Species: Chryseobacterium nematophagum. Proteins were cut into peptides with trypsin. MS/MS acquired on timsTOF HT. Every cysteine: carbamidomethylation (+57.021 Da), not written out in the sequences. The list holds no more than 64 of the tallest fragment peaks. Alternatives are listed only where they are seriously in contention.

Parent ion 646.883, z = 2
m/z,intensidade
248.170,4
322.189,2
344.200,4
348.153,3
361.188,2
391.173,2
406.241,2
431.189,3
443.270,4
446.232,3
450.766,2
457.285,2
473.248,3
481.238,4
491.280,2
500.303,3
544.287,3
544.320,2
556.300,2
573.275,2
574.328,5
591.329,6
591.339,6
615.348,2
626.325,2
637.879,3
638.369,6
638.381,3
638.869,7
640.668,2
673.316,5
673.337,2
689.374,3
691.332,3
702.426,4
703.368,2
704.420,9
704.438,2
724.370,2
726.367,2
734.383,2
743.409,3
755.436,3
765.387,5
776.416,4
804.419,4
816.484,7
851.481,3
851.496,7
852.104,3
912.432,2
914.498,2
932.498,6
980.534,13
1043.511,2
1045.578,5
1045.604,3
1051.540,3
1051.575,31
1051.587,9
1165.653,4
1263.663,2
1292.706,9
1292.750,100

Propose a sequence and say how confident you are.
{"KLAEFLTEITK": "very strong, 99%"}

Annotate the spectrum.
  591.34 y5
  704.42 y6
  851.48 y7
  980.53 y8
  1051.58 y9
  702.43 b6
  932.50 b8
  1045.60 b9
  344.20 y6-NH3²⁺
  574.33 y10-NH3²⁺
  914.50 b8-H2O
  637.88 prec-H2O²⁺
  638.37 prec-NH3²⁺
  1292.75 prec
  638.38 prec-H2O²⁺+i
  638.87 prec-NH3²⁺+i

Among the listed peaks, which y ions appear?
y5, y6, y7, y8 and y9.

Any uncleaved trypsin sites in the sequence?
1; cleavage was missed after K1.

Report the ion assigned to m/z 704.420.
What appears at m/z 704.420 is y6, namely the last 6 residues (LTEITK), charge 1+.

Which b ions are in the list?
b6, b8 and b9.